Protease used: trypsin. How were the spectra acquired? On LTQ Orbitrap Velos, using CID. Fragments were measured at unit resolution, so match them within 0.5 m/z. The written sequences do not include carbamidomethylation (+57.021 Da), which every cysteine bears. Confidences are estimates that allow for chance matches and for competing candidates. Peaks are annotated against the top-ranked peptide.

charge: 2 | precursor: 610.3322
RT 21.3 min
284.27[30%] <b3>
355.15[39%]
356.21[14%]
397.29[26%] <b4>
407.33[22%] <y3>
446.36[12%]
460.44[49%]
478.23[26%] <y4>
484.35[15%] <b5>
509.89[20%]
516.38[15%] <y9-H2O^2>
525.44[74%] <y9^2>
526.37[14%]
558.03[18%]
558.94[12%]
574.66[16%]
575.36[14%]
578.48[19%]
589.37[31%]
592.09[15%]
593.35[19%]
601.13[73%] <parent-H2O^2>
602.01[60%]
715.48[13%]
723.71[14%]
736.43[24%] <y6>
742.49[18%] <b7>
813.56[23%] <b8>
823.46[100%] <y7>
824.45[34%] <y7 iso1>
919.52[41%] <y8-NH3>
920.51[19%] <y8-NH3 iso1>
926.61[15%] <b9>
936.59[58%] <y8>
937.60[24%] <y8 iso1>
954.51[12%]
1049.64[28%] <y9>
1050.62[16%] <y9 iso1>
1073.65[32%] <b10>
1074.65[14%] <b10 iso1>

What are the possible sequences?
AVIISEEALM(+15.99)K
How sure: 0.99

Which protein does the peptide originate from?
Alanine--tRNA ligase (LINF_220021600, A0A6L0XDT5), residues 741 to 751.